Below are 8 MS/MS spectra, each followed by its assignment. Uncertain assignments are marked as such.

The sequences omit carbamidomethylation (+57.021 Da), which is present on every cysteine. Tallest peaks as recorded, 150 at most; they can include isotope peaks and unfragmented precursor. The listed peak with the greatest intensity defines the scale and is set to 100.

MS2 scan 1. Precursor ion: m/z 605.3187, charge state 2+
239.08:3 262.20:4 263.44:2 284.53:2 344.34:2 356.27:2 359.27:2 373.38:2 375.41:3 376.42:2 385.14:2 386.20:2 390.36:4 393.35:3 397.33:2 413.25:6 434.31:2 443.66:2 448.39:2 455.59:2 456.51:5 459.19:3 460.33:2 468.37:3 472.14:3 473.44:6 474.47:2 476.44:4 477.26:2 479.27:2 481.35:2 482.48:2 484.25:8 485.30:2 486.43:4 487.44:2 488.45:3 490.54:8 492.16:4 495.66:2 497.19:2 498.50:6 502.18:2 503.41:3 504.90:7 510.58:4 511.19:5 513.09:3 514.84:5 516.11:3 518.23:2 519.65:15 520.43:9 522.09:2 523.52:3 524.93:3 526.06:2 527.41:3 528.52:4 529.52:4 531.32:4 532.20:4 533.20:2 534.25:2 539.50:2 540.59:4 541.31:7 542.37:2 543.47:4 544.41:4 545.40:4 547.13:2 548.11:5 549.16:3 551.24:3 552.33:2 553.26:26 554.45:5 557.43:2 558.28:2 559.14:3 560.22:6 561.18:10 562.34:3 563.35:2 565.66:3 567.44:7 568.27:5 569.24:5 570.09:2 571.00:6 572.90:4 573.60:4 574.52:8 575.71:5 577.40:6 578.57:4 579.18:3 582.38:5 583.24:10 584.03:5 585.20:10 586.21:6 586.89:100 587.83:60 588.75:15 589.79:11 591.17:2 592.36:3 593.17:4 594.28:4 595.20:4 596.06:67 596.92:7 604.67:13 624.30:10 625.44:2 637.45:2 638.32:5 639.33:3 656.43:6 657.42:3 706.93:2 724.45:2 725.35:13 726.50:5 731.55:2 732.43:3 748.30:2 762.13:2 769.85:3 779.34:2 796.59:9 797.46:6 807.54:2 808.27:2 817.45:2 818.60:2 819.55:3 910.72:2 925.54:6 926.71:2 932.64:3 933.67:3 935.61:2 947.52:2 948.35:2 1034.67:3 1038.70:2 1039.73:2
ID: AVLEATAYQSR with an M+1 precursor
Est. probability: 0.99
Alternatives: none
Fragment ions: 262.20 = y2, 413.25 = b4, 484.25 = b5, 485.30 = b5+i, 519.65 = y9(2+), 553.26 = y4, 554.45 = y4+i, 585.20 = b6, 596.06 = precursor-H2O(2+), 624.30 = y5, 625.44 = y5+i, 638.32 = b7-H2O, 656.43 = b7, 657.42 = b7+i, 725.35 = y6, 726.50 = y6+i, 947.52 = b9

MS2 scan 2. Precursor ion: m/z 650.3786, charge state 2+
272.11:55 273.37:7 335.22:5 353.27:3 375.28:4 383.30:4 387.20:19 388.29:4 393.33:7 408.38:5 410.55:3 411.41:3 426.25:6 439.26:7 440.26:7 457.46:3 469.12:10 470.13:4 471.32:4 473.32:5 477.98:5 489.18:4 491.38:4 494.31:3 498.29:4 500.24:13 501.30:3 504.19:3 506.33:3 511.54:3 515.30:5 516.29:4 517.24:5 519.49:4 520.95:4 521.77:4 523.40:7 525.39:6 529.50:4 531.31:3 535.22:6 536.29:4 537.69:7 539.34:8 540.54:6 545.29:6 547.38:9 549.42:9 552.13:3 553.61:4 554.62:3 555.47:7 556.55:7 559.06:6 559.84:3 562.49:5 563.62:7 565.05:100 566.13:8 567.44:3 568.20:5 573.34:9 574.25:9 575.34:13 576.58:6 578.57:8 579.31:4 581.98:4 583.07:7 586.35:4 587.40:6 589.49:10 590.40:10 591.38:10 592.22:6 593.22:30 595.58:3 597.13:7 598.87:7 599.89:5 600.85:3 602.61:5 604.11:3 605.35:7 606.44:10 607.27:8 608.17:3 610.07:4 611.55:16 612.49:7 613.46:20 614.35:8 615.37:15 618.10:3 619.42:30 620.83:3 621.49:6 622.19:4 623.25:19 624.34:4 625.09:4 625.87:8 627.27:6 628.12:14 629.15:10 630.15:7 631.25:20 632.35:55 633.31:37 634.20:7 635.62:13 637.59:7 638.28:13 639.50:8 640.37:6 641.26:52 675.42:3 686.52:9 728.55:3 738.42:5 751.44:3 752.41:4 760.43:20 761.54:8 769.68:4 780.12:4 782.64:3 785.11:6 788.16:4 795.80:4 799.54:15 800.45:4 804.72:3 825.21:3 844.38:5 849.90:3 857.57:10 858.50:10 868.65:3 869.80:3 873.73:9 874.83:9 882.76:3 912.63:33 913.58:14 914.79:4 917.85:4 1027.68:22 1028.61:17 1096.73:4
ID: GLPSALFIIDPR with an M+1 precursor
Est. probability: 0.99
Alternatives: none
Fragment ions: 272.11 = y2, 387.20 = y3, 388.29 = y3+i, 426.25 = b5, 500.24 = y4, 501.30 = y4+i, 539.34 = b6, 565.05 = y10(2+), 613.46 = y5, 614.35 = y5+i, 641.26 = precursor-H2O(2+), 686.52 = b7, 760.43 = y6, 761.54 = y6+i, 799.54 = b8, 800.45 = b8+i, 873.73 = y7, 912.63 = b9, 913.58 = b9+i, 1027.68 = b10, 1028.61 = b10+i

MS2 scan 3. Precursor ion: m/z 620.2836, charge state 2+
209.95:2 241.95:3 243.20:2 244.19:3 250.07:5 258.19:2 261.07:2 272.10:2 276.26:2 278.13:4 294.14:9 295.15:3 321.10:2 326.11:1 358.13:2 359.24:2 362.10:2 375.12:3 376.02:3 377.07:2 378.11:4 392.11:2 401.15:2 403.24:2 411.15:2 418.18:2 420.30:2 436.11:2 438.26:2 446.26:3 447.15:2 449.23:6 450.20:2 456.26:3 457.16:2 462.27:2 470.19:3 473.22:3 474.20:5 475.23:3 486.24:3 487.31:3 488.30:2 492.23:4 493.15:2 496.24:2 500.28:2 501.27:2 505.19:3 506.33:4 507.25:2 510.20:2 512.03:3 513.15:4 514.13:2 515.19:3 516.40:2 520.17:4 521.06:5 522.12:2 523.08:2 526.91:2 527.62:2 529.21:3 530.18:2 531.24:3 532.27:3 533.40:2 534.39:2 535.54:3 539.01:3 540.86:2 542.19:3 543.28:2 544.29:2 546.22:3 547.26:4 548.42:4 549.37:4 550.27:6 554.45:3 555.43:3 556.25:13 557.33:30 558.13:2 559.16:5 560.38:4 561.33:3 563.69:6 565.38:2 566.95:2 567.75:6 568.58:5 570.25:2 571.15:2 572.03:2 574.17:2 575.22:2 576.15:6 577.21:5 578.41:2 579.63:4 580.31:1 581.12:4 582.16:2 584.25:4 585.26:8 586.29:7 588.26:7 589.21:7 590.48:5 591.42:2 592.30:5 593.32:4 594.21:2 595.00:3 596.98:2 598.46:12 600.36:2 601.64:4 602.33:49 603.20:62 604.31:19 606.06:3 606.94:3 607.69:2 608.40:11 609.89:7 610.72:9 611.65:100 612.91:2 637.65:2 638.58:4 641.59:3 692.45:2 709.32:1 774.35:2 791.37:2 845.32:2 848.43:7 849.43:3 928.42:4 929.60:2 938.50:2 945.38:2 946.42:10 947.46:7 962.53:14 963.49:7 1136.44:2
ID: NYNGNEVAGSSK
Est. probability: 0.75
Alternatives: other (prob. 0.25)
Fragment ions: 278.13 = b2, 375.12 = b3-NH3, 392.11 = b3, 546.22 = b5-NH3, 548.42 = y6, 611.65 = precursor-H2O(2+), 848.43 = y9, 849.43 = y9+i, 962.53 = y10, 963.49 = y10+i

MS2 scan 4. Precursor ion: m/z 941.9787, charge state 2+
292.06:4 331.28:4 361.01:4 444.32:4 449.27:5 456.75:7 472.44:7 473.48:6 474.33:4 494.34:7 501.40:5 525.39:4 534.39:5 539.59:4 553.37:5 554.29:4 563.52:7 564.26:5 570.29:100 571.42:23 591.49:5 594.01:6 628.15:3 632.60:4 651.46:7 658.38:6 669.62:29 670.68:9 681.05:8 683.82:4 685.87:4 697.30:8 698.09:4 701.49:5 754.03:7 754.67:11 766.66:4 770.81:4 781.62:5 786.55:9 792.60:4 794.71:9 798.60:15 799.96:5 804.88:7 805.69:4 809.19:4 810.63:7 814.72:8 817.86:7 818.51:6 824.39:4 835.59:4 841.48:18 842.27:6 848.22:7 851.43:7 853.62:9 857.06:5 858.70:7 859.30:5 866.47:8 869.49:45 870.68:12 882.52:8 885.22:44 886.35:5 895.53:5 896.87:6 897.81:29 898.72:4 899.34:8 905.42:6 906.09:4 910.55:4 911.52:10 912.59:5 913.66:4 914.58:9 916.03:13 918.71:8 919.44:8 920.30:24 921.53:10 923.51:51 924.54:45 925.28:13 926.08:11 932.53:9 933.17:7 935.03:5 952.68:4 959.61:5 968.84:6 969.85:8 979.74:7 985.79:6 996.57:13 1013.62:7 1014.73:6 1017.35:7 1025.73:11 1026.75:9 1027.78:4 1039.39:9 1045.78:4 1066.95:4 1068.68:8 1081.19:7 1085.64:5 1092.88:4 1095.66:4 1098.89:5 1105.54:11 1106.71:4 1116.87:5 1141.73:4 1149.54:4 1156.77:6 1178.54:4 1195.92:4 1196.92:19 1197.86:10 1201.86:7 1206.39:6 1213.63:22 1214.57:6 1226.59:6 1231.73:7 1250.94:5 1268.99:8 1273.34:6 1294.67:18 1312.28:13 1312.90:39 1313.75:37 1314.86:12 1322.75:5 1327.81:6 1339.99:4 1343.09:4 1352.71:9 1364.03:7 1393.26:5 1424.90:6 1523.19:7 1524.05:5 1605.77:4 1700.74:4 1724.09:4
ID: FVEFYGNGVAEVPLANR with an M+1 precursor
Est. probability: 0.99
Alternatives: none
Fragment ions: 570.29 = y5, 571.42 = y5+i, 658.38 = a5, 669.62 = y6, 670.68 = y6+i, 798.60 = y7, 869.49 = y8, 870.68 = y8+i, 914.58 = b8, 932.53 = precursor-H2O(2+), 968.84 = y9, 996.57 = b9-NH3, 1013.62 = b9, 1025.73 = y10, 1026.75 = y10+i, 1196.92 = y12, 1197.86 = y12+i, 1213.63 = b11, 1214.57 = b11+i, 1294.67 = b12-H2O, 1312.90 = b12, 1313.75 = b12+i

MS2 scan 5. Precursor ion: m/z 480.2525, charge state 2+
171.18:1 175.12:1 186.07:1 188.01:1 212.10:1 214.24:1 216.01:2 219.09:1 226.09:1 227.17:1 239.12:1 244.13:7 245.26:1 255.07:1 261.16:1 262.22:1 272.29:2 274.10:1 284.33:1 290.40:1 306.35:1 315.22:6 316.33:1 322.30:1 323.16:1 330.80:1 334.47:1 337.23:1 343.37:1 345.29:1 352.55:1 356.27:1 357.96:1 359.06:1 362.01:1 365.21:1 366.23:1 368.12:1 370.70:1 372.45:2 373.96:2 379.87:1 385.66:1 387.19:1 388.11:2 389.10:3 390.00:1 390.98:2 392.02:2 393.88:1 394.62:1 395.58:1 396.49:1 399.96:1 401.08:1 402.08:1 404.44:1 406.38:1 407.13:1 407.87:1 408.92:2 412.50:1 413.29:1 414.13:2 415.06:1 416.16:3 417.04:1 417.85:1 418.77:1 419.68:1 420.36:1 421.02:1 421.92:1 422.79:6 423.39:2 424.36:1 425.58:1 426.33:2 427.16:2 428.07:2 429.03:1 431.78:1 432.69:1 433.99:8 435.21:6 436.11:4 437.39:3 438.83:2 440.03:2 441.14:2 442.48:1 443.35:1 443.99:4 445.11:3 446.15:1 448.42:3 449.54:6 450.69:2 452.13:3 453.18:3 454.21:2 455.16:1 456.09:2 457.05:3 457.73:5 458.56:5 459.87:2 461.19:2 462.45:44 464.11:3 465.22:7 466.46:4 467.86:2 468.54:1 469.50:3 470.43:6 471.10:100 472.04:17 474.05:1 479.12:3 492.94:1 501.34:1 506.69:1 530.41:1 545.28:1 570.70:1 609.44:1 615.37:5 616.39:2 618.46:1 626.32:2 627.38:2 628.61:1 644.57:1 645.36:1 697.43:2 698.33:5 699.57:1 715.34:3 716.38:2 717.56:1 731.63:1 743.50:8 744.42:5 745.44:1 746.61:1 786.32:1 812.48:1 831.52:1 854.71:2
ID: NTQNSVAPK with an M+1 precursor
Est. probability: 0.99
Alternatives: none
Fragment ions: 244.13 = y2, 315.22 = y3, 422.79 = y8(2+), 471.10 = precursor-H2O(2+), 615.37 = y6, 697.43 = b7-H2O, 698.33 = b7-NH3, 715.34 = b7, 716.38 = b7+i, 743.50 = y7, 744.42 = y7+i

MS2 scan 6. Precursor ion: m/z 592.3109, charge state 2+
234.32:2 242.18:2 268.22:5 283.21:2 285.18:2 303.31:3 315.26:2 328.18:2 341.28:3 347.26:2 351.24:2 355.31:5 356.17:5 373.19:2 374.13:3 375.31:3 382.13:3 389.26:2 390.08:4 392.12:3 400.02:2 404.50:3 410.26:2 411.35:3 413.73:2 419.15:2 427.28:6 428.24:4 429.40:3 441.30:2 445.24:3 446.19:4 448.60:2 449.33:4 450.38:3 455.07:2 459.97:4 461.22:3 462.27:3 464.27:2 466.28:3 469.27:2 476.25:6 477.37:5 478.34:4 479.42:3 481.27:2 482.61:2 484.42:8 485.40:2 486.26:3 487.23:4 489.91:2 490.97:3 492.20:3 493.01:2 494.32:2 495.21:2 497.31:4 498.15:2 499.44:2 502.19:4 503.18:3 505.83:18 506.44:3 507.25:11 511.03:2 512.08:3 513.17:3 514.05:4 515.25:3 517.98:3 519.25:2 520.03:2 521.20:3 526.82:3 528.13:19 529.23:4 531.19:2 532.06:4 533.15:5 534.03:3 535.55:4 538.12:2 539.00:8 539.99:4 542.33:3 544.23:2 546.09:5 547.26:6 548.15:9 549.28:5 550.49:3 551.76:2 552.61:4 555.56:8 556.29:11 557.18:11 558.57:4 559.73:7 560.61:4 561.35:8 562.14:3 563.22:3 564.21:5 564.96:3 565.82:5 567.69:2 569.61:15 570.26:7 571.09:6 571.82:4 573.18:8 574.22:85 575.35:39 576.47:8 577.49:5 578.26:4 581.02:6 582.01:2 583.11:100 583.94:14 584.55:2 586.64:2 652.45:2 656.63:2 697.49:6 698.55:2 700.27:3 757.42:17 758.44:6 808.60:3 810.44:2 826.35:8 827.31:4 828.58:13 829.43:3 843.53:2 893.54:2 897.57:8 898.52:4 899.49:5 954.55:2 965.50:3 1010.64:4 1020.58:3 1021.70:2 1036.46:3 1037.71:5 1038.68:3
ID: ATLAENVEHAK with an M+1 precursor
Est. probability: 0.99
Alternatives: none
Fragment ions: 355.31 = y3, 484.42 = y4, 485.40 = y4+i, 505.83 = y9(2+), 556.29 = y10(2+), 583.11 = precursor-H2O(2+), 697.49 = y6, 698.55 = y6+i, 826.35 = y7, 827.31 = y7+i, 828.58 = b8, 829.43 = b8+i, 897.57 = y8, 898.52 = y8+i, 965.50 = b9, 1010.64 = y9

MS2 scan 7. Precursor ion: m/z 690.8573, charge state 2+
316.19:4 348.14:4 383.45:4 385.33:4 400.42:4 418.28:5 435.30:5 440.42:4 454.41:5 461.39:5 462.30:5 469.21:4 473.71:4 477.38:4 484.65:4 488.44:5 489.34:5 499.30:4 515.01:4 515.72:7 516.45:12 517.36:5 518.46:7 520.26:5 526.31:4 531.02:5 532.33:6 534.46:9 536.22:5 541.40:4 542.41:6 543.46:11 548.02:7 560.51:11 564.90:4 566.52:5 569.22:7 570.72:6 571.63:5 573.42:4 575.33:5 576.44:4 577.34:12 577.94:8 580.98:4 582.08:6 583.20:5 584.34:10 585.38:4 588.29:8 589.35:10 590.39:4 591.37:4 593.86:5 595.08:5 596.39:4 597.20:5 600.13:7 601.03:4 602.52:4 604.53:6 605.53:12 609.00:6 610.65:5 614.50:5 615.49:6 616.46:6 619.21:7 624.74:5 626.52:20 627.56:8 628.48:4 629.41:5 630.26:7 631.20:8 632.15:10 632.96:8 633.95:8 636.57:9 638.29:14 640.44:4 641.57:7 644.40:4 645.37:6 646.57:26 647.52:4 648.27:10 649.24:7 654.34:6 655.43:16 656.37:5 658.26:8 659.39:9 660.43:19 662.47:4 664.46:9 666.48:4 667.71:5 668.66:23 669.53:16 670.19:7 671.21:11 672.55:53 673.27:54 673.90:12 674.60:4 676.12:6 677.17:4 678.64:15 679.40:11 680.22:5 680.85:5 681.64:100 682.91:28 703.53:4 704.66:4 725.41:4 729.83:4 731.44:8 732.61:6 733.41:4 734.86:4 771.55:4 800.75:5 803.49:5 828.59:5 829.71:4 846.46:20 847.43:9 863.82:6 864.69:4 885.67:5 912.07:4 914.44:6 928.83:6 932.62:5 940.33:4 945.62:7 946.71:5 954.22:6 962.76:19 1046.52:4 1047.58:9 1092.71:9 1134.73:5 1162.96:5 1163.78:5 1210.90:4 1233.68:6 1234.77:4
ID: VAYTVEEAVEAAK with an M+1 precursor
Est. probability: 0.99
Alternatives: none
Fragment ions: 316.19 = b3-H2O, 418.28 = y4, 435.30 = b4, 516.45 = b5-H2O, 534.46 = b5, 588.29 = y6, 605.53 = y11(2+), 645.37 = b6-H2O, 681.64 = precursor-H2O(2+), 846.46 = y8, 847.43 = y8+i, 1046.52 = y10, 1233.68 = b12, 1234.77 = b12+i

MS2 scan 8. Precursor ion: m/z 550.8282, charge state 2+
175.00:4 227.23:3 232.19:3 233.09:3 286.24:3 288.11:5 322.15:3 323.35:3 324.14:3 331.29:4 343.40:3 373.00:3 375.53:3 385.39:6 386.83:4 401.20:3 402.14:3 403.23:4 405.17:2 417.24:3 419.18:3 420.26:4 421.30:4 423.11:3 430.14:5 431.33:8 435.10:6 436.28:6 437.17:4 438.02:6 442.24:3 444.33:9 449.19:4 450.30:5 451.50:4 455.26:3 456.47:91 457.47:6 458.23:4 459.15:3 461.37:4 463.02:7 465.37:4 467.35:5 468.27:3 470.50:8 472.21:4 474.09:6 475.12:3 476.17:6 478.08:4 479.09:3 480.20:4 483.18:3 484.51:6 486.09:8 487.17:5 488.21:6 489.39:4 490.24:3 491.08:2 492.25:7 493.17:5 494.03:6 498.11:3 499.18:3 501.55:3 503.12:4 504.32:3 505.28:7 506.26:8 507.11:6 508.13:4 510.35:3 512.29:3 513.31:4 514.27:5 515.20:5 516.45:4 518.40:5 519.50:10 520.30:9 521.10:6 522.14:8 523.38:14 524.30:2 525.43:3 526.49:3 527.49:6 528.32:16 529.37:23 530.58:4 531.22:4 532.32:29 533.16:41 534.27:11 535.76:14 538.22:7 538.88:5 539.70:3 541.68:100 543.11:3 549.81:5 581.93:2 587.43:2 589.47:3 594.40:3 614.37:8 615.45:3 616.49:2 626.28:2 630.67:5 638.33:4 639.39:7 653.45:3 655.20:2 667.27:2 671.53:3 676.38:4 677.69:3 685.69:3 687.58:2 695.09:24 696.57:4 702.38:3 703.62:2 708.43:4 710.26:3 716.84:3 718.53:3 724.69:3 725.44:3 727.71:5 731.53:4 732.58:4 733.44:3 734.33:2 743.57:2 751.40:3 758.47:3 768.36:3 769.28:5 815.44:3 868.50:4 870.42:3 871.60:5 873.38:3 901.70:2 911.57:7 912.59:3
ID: TSPSLGLIVGR with an M+1 precursor
Est. probability: 0.99
Alternatives: none
Fragment ions: 232.19 = y2, 331.29 = y3, 444.33 = y4, 456.47 = y9(2+), 541.68 = precursor-H2O(2+), 868.50 = b9

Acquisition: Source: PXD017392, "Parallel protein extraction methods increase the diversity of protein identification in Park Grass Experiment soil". Soil proteins extracted by heat/thaw/phenol/chloroform or surfactant methods, trypsin digestion, label-free LC-MS/MS on an LTQ Orbitrap. Protease for the digest: trypsin. Mass spectrometer used: LTQ Orbitrap. MS2 resolution: low (0.5 m/z tolerance).